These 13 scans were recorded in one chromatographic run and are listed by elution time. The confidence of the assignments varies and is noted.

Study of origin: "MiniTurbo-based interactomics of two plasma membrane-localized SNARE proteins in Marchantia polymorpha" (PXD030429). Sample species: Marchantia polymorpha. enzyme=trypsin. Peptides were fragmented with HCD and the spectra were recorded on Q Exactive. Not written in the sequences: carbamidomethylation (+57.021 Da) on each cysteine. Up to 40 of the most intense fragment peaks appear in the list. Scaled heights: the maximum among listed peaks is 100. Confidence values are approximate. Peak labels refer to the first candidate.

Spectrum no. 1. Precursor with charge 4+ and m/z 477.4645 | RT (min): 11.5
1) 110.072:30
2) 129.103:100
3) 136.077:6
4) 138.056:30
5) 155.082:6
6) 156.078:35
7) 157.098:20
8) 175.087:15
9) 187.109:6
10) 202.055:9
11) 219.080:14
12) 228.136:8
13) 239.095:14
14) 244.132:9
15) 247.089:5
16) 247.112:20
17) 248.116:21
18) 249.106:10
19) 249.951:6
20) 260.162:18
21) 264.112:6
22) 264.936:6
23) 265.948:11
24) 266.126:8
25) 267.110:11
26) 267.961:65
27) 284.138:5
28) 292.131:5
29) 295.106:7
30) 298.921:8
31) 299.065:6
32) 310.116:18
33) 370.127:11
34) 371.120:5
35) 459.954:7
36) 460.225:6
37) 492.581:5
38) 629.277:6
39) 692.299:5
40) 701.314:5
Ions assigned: none
Peptide call: unassigned

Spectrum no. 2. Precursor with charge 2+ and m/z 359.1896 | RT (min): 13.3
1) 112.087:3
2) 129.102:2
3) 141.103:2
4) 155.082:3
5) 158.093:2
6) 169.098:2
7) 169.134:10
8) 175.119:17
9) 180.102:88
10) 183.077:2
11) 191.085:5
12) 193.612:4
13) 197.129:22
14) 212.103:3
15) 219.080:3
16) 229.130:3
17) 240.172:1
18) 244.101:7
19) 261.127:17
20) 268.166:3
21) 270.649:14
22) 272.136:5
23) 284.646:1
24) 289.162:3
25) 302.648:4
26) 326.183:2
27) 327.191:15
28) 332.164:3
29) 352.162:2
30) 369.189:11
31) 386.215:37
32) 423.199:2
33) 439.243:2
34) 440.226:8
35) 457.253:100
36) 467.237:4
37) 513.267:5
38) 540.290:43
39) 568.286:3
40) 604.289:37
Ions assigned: none
Peptide call: unknown

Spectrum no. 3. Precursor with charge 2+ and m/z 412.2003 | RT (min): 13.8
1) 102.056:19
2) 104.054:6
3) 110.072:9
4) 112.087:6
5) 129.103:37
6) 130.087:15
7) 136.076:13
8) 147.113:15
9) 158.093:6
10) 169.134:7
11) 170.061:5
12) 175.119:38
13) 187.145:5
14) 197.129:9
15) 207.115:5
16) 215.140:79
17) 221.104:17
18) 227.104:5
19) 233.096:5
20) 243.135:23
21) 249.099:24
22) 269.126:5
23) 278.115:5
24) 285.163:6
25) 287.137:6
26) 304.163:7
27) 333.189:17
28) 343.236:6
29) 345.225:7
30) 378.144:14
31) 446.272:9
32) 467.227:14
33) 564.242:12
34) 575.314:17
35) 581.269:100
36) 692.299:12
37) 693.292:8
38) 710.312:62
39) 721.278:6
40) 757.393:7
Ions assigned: none
Peptide call: unidentified

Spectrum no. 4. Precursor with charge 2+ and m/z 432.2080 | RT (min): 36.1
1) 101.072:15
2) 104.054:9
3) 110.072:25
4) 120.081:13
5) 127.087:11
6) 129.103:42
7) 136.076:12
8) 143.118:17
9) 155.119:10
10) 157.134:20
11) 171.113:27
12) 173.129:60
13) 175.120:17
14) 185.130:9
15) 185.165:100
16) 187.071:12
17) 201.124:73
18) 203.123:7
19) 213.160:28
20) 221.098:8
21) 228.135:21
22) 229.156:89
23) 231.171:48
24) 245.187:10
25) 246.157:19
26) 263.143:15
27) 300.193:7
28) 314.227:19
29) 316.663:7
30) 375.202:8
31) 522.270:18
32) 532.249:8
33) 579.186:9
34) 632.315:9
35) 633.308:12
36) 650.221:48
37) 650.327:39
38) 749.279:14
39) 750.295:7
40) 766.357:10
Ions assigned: none
Peptide call: unassigned

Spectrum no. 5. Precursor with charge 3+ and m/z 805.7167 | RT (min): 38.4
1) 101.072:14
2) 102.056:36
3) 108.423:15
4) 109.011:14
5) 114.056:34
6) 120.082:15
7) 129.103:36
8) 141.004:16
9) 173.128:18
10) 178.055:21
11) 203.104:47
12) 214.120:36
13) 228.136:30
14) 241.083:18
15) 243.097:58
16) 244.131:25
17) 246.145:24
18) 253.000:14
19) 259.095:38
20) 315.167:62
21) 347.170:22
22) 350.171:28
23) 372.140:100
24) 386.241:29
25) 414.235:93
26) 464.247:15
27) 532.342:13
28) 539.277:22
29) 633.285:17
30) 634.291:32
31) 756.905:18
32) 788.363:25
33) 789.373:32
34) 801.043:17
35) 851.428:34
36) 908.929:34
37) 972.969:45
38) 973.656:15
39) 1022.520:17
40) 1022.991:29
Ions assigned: 851.428 is y15++ | 972.969 is y17++ +QD | 114.056 is b1 +(+42.01)-A | 243.097 is b2 +E | 372.140 is b3 +E | 129.103 is y1-H2O | 101.072 is Q immonium | 102.056 is E immonium
Peptide call: (+42.01)-AEEVQDGVRTPDSKDQQQQSK (90%)
Precursor mass error: -1.1 ppm
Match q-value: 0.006

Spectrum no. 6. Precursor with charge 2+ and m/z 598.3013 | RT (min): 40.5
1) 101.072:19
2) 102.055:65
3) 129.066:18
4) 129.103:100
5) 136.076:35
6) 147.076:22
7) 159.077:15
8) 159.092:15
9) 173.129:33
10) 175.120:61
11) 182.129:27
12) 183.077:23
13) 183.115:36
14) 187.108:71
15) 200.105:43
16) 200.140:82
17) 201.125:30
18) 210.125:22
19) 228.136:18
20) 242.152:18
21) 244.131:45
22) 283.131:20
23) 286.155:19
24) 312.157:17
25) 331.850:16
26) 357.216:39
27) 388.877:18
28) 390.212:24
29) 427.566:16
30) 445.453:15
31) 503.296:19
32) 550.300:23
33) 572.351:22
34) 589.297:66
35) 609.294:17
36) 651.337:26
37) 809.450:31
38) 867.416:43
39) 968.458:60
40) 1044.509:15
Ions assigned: 175.120 is y1 +R | 550.300 is y4 +FVE | 651.337 is y5 +T | 867.416 is y7 +SE | 968.458 is y8 +T | 228.136 is b2 +QV | 286.155 is y2-H2O | 210.125 is b2-H2O | 312.157 is b3-NH3 | 101.072 is a1 | 200.140 is a2 | 589.297 is prec-H2O++ | 102.055 is E immonium
Peptide call: QVTSETFVER (85%) / other (15%)
Precursor mass error: -0.0 ppm
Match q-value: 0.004

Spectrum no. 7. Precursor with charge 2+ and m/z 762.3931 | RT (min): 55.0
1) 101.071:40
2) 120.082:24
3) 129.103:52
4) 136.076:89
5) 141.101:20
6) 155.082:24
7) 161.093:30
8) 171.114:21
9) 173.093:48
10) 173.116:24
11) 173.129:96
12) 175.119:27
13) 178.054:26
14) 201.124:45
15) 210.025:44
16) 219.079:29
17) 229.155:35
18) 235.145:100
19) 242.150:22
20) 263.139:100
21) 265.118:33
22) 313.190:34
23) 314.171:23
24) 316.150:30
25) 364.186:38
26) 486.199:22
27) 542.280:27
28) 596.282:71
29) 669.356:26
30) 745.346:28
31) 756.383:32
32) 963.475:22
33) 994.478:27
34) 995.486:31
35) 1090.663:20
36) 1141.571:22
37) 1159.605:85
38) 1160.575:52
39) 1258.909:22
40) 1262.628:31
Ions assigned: none
Peptide call: no confident match

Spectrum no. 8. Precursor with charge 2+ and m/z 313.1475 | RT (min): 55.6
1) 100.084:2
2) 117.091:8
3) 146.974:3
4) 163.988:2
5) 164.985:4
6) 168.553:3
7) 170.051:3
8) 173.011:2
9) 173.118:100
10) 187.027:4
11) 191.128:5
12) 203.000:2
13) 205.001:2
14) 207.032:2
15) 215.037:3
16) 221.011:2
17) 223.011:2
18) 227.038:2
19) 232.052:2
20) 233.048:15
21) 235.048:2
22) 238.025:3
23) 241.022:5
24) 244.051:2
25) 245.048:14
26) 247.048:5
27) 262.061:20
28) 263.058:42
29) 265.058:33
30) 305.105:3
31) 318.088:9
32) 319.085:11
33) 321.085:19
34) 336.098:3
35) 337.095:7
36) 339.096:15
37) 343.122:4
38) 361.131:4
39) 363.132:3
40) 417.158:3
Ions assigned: none
Peptide call: unknown

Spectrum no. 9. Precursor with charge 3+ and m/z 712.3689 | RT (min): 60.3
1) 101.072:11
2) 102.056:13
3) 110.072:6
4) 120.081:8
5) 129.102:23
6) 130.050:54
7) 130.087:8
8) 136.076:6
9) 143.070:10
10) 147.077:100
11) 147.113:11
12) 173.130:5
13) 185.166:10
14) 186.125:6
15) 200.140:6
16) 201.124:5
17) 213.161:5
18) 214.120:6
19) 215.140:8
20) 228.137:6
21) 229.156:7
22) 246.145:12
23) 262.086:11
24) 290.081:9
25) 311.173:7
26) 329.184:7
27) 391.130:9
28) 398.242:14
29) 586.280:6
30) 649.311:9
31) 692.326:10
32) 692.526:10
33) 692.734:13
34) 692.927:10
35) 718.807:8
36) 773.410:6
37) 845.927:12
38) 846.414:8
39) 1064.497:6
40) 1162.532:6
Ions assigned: none
Peptide call: no confident match

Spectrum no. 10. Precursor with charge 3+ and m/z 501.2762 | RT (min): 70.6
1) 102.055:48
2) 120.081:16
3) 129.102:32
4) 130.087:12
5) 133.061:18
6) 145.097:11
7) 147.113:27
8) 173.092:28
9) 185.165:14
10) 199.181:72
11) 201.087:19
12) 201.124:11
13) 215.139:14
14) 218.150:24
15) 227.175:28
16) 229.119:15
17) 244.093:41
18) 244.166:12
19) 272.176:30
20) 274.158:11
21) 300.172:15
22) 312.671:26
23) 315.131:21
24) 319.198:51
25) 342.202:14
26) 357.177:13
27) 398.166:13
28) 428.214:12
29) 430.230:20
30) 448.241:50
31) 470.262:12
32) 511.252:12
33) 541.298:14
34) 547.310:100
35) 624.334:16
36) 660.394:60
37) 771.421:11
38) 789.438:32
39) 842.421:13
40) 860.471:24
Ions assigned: none
Peptide call: no reliable match

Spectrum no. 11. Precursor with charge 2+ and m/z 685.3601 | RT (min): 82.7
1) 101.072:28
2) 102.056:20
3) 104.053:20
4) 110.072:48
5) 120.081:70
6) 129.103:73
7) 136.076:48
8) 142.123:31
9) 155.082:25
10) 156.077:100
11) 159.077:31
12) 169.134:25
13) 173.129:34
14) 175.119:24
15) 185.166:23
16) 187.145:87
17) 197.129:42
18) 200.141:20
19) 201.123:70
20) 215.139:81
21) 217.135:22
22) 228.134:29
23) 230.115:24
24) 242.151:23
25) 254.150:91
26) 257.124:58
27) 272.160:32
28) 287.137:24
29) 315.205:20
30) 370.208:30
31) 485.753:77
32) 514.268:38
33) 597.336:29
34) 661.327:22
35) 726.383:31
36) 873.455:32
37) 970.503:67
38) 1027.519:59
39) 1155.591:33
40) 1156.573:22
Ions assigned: none
Peptide call: no peptide assigned

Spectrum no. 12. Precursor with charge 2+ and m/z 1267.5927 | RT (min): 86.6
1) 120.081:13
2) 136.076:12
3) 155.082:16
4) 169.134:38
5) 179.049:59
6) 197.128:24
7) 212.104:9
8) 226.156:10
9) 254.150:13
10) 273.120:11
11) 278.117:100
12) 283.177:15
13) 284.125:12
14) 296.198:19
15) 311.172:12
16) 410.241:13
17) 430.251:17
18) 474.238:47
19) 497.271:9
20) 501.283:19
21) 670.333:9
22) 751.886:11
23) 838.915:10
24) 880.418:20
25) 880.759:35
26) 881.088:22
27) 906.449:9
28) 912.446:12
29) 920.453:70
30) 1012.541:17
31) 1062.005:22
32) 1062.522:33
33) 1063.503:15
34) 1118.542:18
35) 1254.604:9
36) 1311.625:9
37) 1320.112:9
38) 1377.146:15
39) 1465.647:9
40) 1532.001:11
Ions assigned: none
Peptide call: no confident match

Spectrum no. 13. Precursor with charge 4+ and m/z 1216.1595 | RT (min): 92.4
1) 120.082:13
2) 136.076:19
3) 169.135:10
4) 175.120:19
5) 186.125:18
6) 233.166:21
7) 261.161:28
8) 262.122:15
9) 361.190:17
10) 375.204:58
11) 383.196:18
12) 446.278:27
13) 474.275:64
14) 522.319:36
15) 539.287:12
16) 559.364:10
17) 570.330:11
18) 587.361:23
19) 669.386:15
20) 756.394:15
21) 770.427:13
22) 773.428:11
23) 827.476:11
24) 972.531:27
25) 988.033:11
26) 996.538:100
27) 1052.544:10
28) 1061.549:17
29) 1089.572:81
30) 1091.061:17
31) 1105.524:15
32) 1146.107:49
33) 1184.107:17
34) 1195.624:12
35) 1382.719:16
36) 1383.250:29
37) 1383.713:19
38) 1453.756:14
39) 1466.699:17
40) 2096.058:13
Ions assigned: none
Peptide call: none found